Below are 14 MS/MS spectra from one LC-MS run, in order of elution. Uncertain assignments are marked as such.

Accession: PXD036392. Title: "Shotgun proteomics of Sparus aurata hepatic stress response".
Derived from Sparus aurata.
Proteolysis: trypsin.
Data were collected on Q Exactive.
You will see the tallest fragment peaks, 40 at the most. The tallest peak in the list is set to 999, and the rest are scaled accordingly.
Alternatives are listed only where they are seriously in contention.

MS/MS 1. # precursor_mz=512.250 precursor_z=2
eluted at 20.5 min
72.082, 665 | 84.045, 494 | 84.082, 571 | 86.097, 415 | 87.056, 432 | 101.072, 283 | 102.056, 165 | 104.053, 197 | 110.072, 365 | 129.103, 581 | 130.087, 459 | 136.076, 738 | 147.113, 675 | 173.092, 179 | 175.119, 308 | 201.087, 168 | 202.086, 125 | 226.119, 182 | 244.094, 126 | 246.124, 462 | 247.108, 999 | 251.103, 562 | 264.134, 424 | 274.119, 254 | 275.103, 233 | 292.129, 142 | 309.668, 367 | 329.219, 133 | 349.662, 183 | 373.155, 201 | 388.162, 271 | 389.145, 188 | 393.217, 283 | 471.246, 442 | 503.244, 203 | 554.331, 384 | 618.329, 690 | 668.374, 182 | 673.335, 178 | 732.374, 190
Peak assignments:
147.113 → y1 +K
393.217 → y3 +M[Oxidation]V
618.329 → y5 +PQ
309.668 → y5(2+)
732.374 → y6 +N
292.129 → b2 +QY
129.103 → y1-H2O
130.087 → y1-NH3
329.219 → y3-CH4SO
554.331 → y5-CH4SO
668.374 → y6-CH4SO
274.119 → b2-H2O
275.103 → b2-NH3
388.162 → b3-H2O
389.145 → b3-NH3
101.072 → a1
264.134 → a2
503.244 → precursor-H2O(2+)
226.119 → internal PQ
373.155 → internal PQM[Oxidation]
72.082 → imm(V)
84.045 → imm(Q-NH3)
84.082 → imm(K-NH3)
87.056 → imm(N)
104.053 → imm(M)
136.076 → imm(Y)
Putative IDs:
1. QYNPQM[Oxidation]VK (firm, 98%)

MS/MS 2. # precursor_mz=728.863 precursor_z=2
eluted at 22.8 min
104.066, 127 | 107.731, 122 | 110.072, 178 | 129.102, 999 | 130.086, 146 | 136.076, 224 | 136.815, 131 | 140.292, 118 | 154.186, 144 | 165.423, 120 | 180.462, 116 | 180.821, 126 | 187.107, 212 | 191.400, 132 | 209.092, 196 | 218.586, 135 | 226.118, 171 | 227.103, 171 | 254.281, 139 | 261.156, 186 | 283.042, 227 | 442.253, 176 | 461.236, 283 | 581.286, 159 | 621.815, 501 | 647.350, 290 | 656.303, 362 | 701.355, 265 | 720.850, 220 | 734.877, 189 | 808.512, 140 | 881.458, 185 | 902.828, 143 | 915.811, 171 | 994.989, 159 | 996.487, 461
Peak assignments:
261.156 → y2 +NK
461.236 → y4 +EA
621.815 → y10(2+)
647.350 → b5
881.458 → b7 +PH
996.487 → b8 +D
129.102 → y1-H2O
130.086 → y1-NH3
187.107 → a2
110.072 → imm(H)
136.076 → imm(Y)
Putative IDs:
1. VDYLRPHDEANK (good, 90%)

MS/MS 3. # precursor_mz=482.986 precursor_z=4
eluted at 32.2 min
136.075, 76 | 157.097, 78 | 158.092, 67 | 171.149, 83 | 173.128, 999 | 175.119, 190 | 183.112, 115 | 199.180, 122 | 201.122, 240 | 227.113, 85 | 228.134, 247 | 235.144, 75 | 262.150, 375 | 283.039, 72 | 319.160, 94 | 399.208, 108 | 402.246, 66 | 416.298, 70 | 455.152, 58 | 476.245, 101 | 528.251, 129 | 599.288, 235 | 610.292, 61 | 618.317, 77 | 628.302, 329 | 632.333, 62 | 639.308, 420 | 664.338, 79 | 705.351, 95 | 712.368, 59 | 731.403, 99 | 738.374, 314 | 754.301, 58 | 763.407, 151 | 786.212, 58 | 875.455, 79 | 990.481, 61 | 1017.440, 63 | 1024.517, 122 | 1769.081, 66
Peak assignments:
175.119 → y1 +R
399.208 → y3 +SH
528.251 → y4 +E
599.288 → y5 +A
712.368 → y6 +I
1024.517 → y9 +PSQ
201.122 → b2 +SL
158.092 → y1-NH3
183.112 → b2-H2O
173.128 → a2
455.152 → internal DSDH
Putative IDs:
1. SLLDSDHHPSQIAESHR (good, 90%)

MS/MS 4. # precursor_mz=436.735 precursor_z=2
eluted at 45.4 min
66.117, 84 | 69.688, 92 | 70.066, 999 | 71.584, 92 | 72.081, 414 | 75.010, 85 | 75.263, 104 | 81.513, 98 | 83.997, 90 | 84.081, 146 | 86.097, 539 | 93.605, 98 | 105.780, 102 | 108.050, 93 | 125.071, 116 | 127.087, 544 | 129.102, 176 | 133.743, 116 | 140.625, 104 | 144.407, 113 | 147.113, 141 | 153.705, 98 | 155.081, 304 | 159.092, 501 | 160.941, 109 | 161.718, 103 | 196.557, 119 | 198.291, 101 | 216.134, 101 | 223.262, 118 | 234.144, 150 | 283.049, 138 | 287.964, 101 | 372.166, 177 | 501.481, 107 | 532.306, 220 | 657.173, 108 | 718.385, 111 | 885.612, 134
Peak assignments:
147.113 → y1 +K
234.144 → y2 +S
532.306 → y5 +GQL
718.385 → y6 +W
155.081 → b2 +GP
129.102 → y1-H2O
216.134 → y2-H2O
127.087 → a2
372.166 → internal WGQ
70.066 → imm(P)
84.081 → imm(K-NH3)
86.097 → imm(L/I)
159.092 → imm(W)
Putative IDs:
1. GPWGQLSK (firm, 99%)

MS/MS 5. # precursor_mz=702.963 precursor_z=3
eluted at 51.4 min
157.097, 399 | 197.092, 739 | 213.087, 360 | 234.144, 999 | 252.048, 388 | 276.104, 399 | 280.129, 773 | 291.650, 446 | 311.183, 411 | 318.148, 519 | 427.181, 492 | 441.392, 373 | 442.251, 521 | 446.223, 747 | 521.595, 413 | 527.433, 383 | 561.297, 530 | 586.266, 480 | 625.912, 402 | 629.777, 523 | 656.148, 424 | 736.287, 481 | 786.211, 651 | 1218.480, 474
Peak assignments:
234.144 → y2 +SK
446.223 → y4 +PD
586.266 → y11(2+)
629.777 → y12(2+) +S
197.092 → b2-H2O
427.181 → b4-H2O
Putative IDs:
1. [Acetyl]-ATTEMESGSSDHGTLDPDSK (tentative, 60%)

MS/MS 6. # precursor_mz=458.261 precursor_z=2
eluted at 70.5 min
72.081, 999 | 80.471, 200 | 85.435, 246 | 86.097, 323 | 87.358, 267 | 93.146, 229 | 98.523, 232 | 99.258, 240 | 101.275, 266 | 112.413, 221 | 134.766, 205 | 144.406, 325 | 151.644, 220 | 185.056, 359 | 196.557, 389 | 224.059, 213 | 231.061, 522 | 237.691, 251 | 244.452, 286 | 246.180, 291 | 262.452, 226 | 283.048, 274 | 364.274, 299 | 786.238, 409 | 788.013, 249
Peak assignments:
246.180 → y2 +VK
231.061 → b2 +DD
72.081 → imm(V)
86.097 → imm(L/I)
Putative IDs:
1. DDVGLGLVK (good, 90%)

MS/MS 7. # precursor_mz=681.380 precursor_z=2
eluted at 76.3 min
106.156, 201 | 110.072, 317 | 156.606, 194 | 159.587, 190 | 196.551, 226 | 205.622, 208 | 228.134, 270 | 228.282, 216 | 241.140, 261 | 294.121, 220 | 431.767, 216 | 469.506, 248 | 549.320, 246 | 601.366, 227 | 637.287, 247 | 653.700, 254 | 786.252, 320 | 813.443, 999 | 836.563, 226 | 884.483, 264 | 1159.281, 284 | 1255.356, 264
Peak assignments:
601.366 → y5
813.443 → y7 +PD
884.483 → y8 +A
228.134 → b2 +VQ
549.320 → b5 +LHA
110.072 → imm(H)
Putative IDs:
1. VQLHAPDLAELR (good, 90%)

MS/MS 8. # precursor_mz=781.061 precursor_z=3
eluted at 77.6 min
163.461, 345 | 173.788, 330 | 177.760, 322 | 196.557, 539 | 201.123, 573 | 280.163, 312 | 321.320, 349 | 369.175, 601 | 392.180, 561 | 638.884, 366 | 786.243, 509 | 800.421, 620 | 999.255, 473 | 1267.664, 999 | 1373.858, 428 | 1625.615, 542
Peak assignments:
800.421 → y8
1267.664 → y12
392.180 → b3 +IYD
201.123 → y4-NH3(2+)
369.175 → internal PEAA
Putative IDs:
1. IYDLSNPEAAPQEISGHTSAIK (tentative, 60%)

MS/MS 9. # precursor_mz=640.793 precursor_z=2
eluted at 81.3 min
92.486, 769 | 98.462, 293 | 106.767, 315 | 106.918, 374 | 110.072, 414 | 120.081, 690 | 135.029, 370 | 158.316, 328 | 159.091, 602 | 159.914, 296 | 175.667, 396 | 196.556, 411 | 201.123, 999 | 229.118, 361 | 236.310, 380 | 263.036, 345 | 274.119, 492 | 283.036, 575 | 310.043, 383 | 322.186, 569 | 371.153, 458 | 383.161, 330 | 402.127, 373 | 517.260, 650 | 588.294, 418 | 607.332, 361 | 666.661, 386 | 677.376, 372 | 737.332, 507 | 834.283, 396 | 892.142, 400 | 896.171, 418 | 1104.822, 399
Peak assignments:
517.260 → y5
588.294 → y6 +A
229.118 → b2 +DI
201.123 → a2
159.091 → imm(W)
Putative IDs:
1. DIDWYAPSGEK (good, 90%)

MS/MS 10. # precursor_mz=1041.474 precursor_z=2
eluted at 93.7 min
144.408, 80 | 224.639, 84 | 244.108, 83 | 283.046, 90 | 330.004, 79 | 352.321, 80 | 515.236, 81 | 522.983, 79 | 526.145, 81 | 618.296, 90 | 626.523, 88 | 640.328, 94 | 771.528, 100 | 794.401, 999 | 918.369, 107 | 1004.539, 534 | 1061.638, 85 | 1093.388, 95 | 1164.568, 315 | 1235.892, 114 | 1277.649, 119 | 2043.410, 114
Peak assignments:
640.328 → y5
794.401 → y7 +PG
1004.539 → y9 +PL
1164.568 → y10 +C[Carbamidomethyl]
1277.649 → y11 +L
244.108 → b2 +GW
918.369 → b8
Putative IDs:
1. GWGTNC[Carbamidomethyl]ELC[Carbamidomethyl]PLPGTTQYK (good, 90%)

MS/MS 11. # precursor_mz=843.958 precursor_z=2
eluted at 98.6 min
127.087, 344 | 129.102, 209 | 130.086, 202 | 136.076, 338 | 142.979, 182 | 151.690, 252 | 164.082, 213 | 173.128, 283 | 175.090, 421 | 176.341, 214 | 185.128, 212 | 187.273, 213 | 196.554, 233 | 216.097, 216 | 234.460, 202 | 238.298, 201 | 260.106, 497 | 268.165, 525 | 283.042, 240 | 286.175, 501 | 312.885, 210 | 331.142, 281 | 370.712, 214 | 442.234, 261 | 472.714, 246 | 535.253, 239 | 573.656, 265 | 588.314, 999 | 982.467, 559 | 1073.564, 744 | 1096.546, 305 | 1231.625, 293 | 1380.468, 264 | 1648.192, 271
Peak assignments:
535.253 → y4
1073.564 → y9
1231.625 → y11 +GT
185.128 → b2 +AI
286.175 → b3 +T
129.102 → y1-H2O
130.086 → y1-NH3
268.165 → b3-H2O
Putative IDs:
1. AITVAGTPQSIIEC[Carbamidomethyl]VK (good, 90%)

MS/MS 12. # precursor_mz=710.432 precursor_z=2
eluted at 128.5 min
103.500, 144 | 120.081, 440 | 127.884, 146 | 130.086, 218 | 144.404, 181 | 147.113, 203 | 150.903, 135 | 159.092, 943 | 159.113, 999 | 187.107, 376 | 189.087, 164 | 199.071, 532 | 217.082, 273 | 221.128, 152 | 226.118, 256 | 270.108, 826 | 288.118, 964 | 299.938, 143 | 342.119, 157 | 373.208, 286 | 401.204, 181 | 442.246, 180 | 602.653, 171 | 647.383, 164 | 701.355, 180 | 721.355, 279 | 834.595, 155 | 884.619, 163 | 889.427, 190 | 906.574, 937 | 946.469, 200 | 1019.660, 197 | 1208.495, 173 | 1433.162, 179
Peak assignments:
147.113 → y1 +K
906.574 → y8
1019.660 → y9 +I
217.082 → b2 +DT
288.118 → b3 +A
401.204 → b4 +I
130.086 → y1-NH3
199.071 → b2-H2O
270.108 → b3-H2O
189.087 → a2
373.208 → a4
159.113 → internal SV-CO
187.107 → internal SV
647.383 → internal PLLHSV
Putative IDs:
1. DTAIIPLLHSVLK (good, 90%)

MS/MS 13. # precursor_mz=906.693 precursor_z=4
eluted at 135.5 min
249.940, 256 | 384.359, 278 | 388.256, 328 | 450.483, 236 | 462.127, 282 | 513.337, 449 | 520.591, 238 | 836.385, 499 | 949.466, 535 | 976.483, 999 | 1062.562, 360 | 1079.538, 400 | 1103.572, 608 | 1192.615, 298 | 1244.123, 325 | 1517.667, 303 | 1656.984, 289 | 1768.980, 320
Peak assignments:
513.337 → y5
1103.572 → y10
836.385 → b6
949.466 → b7 +L
1062.562 → b8 +L
Putative IDs:
1. QRFPC[Carbamidomethyl]FLLTEGEESNEHIYGLPSNEYPGLVK (tentative, 60%)

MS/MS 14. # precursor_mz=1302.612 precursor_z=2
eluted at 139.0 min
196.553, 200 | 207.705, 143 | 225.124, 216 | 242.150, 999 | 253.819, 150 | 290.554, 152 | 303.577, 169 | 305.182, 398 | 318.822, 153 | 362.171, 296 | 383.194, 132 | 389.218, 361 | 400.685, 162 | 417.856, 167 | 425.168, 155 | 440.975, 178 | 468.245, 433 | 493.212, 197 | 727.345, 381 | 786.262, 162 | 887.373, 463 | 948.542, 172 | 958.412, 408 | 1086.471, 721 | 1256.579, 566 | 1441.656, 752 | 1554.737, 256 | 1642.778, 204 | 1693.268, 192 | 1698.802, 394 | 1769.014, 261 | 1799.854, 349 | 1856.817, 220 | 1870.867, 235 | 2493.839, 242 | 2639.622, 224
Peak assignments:
305.182 → y3 +TGK
468.245 → y4 +Y
727.345 → y7 +GMA
887.373 → y8 +C[Carbamidomethyl]
958.412 → y9 +A
1086.471 → y11 +GA
1256.579 → y13 +GL
1441.656 → y15 +GQ
1554.737 → y16 +L
1698.802 → y18 +GS
1799.854 → y19 +T
1870.867 → y20 +A
242.150 → b2 +LQ
389.218 → b3 +F
225.124 → b2-NH3
362.171 → internal FVD
493.212 → internal FVDM
Putative IDs:
1. LQFVDMATGSLGQGLGAAC[Carbamidomethyl]GMAYTGK (firm, 99%)